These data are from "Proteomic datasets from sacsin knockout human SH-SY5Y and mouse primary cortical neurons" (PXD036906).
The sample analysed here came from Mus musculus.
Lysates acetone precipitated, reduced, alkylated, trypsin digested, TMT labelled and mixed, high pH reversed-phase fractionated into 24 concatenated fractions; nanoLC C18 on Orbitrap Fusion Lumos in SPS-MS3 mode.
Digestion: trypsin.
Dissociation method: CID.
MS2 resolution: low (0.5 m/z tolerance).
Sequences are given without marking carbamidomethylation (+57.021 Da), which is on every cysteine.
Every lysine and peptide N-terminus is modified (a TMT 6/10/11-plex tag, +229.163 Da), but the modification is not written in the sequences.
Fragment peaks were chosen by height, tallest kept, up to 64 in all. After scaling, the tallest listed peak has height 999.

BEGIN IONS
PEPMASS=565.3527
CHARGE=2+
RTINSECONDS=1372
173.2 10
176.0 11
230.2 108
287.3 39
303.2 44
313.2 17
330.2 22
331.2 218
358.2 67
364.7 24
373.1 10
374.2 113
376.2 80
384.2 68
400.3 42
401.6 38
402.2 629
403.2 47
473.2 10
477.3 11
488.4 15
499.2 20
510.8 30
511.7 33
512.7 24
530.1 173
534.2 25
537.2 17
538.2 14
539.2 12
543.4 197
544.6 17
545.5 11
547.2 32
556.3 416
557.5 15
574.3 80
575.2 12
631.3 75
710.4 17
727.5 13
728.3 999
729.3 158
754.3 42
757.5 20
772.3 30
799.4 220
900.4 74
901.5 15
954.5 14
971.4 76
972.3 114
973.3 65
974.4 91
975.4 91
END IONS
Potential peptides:
#1 TAPGPTK [99%]
Molecular formula: C45[13C]8H90N10[15N]2O14
Calculated monoisotopic mass: 1128.6909 Da
Backbone bonds with an ion: 5 of 6
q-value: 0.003
Measured neutral mass: 1128.691 Da
Order taken from the database: P5-T6
Fragment assignments:
303.2 a1
331.2 b1
358.2 y1-H2O
364.7 y5^2
374.2 a2
376.2 y1
384.2 b2-H2O
400.3 y6^2
402.2 b2
403.2 b2+i
574.3 y3
575.2 y3+i
631.3 y4
728.3 y5
729.3 y5+i
754.3 b6
799.4 y6